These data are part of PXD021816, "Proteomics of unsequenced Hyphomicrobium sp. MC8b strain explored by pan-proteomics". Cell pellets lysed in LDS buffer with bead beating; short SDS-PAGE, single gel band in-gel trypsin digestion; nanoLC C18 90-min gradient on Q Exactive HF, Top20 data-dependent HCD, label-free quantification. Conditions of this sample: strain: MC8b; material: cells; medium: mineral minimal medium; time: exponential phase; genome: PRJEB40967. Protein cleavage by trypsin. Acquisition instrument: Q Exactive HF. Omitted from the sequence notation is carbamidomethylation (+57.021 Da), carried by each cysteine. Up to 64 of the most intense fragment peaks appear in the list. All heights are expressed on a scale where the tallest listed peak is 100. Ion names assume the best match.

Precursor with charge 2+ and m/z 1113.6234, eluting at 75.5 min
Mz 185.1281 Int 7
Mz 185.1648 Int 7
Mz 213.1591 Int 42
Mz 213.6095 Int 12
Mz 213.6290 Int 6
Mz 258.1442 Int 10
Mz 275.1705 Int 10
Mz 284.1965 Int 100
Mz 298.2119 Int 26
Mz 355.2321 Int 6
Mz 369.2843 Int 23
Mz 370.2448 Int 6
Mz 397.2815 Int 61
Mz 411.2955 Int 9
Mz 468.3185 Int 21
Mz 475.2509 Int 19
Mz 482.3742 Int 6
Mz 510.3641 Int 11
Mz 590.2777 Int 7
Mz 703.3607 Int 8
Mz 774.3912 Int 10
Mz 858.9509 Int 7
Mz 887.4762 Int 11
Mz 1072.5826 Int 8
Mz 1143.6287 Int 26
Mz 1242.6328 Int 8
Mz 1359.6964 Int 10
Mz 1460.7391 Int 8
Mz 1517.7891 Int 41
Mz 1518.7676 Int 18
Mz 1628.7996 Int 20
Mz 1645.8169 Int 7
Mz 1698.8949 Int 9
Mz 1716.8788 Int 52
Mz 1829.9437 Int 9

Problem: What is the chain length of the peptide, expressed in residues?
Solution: 22 residues long.

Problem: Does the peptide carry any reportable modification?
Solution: Negative.

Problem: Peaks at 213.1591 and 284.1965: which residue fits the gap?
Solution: The two peaks differ by 71.0374; this matches alanine (A), residue mass 71.0371.

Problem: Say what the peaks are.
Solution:
y2 275.1705
y4 475.2509
y5 590.2777
y6 703.3607
y7 774.3912
y8 887.4762
y15 1517.7891
y16 1645.8169
y17 1716.8788
y17^2 858.9509
y18 1829.9437
b2 213.1591
b3 284.1965
b4 397.2815
b5 510.3641
y2-17 258.1442
y16-17 1628.7996
y17-18 1698.8949
a2 185.1648
a4 369.2843
LA internal 185.1281
LAL internal 298.2119
LALI internal 411.2955

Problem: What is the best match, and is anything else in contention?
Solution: VLALIAQATGDASKLALDAEQK - 99%